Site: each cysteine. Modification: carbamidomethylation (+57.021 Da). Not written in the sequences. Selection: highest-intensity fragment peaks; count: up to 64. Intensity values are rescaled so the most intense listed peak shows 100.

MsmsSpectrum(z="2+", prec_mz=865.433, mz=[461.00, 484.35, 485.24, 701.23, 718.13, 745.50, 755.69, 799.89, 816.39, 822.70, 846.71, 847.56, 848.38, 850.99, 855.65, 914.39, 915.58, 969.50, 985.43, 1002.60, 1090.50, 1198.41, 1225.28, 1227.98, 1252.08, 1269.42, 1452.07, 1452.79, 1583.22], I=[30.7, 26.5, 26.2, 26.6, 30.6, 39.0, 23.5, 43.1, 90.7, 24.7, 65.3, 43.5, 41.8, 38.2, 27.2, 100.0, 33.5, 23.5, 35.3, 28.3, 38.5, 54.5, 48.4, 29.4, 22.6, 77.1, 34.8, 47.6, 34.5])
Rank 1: [-17.0265]-QCSSGLQAVANVASNIK [strong, 90%]
Mods: cyclisation to pyroglutamate on the N-terminus | Intensity explained: 41% | Neutral mass: 1728.851 Da
Peak identities: 461.00 = y4, 745.50 = y7, 816.39 = y8, 1227.98 = y12, 914.39 = b9, 985.43 = b10, 1198.41 = b12, 1269.42 = b13, 969.50 = y10-17

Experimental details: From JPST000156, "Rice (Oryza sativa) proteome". Sample from Oryza sativa. Experimental condition: material: undifferentiated cultured cells; extract: tryptic digest; fraction: IEF fraction 4. The protease used was trypsin. Acquisition instrument: LTQ Orbitrap. The fragment scans are low resolution (about ±0.5 m/z).